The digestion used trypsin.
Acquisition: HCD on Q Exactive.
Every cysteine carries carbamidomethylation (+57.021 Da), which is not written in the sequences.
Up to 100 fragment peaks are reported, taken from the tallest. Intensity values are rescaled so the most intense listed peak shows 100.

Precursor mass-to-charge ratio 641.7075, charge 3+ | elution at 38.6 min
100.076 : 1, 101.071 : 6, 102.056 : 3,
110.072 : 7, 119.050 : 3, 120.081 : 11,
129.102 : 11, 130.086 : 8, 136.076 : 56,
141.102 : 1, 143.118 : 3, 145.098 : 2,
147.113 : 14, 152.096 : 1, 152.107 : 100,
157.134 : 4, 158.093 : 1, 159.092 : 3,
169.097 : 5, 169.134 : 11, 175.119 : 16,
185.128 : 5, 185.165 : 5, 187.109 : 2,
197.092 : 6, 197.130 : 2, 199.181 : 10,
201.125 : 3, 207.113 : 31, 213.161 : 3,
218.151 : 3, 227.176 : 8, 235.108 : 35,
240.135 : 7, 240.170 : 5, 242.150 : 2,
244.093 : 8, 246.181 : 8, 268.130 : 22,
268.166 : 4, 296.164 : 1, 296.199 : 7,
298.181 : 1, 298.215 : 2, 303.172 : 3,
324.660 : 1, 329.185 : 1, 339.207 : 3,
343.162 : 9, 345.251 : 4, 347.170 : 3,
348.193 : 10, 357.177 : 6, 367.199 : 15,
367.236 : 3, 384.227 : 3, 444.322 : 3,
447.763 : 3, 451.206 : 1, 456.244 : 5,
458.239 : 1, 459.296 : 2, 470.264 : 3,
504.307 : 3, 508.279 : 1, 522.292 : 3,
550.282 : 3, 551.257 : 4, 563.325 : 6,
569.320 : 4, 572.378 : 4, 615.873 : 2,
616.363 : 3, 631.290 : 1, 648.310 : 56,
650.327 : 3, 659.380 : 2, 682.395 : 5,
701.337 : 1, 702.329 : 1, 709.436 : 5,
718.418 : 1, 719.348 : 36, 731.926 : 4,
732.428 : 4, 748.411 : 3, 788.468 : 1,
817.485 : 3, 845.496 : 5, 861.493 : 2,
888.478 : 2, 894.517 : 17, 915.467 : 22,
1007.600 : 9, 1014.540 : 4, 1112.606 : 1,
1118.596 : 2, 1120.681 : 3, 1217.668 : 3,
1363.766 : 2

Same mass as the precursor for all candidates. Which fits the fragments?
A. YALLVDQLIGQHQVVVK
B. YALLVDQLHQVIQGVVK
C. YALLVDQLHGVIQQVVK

Option A. Number of matched b and y ions: 17 for A, 12 for B and 12 for C.

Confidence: 99%
Annotation: {"147.113": "y1", "246.181": "y2", "345.251": "y3", "444.322": "y4", "572.378": "y5", "709.436": "y6", "894.517": "y8", "447.763": "y8(2+)", "1007.600": "y9", "504.307": "y9(2+)", "1120.681": "y10", "1363.766": "y12", "682.395": "y12(2+)", "731.926": "y13(2+)", "788.468": "y14(2+)", "235.108": "b2", "348.193": "b3", "129.102": "y1-H2O", "130.086": "y1-NH3", "616.363": "y11-NH3(2+)", "207.113": "a2", "298.215": "int ALL", "343.162": "int VDQ", "357.177": "int DQL", "451.206": "int GQHQ", "456.244": "int LVDQ", "470.264": "int DQLI", "101.071": "imm. Q", "110.072": "imm. H", "136.076": "imm. Y", "732.428": "y13(2+)+i"}